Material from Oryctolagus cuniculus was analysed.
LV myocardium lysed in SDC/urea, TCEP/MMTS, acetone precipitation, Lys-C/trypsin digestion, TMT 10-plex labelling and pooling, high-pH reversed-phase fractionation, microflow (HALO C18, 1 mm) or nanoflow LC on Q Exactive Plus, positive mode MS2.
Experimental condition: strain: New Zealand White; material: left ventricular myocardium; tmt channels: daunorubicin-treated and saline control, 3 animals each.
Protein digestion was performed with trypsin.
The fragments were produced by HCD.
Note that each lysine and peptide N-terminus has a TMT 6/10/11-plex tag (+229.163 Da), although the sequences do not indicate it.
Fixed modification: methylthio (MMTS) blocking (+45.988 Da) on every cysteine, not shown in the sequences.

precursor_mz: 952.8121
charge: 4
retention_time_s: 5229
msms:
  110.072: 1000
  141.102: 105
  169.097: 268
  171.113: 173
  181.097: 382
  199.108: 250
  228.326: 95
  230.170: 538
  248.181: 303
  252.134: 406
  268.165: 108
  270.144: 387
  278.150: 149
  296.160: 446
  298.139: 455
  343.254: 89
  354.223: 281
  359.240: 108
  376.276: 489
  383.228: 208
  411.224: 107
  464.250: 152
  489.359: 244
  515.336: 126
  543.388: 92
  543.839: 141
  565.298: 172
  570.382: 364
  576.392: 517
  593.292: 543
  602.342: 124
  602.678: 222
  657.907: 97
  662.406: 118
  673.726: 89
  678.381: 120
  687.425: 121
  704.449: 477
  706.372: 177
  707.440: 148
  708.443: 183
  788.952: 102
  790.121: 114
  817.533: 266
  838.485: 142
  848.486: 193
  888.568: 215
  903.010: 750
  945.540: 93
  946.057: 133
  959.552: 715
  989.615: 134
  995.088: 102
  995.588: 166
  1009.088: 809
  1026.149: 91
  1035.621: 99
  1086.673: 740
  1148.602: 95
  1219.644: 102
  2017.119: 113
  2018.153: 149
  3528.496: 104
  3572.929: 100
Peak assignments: 110.072 [imm(H)] | 1009.088 [b13^2] | 903.010 [b11^2] | 1086.673 [y8] | 959.552 [b12^2] | 593.292 [int(PPTPAE)] | 230.170 [tag ion] | 576.392 [y3] | 376.276 [y1] | 704.449 [y4] | 298.139 [int(PAE)] | 296.160 [int(PPT)] | 252.134 [int(TPA-H2O)] | 270.144 [int(TPA)] | 181.097 [int(PT-H2O)] | 169.097 [int(PA)] | 817.533 [y5] | 199.108 [int(PT)] | 489.359 [y2] | 602.678 [b11^3 13C] | 888.568 [y6] | 383.228 [int(IPTA)] | 848.486 [b5] | 171.113 [int(PT-CO)] | 464.250 [int(PPTPA)] | 278.150 [int(PPT-H2O)] | 838.485 [b10^2] | 543.839 [y8^2] | 989.615 [y7] | 946.057 [y16^2] | 515.336 [b3] | 602.342 [b11^3] | 687.425 [y4-NH3] | 662.406 [b4] | 411.224 [int(PAEI)] | 141.102 [int(PA-CO)] | 788.952 [b9^2] | 1219.644 [b8] | 1148.602 [b7] | 343.254 [b1]
Putative peptide: LATFWHYAKVELVPPTPAEIPTAIQSLK
Reliability: very high, 99%
Modified residues: only the fixed ones
Chemical formula: C173[13C]12H290N37[15N]3O45
Mass error: +6.4 ppm
Share of listed intensity explained: 78%
Backbone bonds with an ion: 19 of 27
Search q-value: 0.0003
Protein match: ATP synthase F(0) complex subunit g, mitochondrial (ATP5MG, U3KM71)
Protein's organism: Oryctolagus cuniculus
Measured neutral mass: 3807.219 Da
Stretches of unproven order: A2-T3, H6-Y7, P14-I20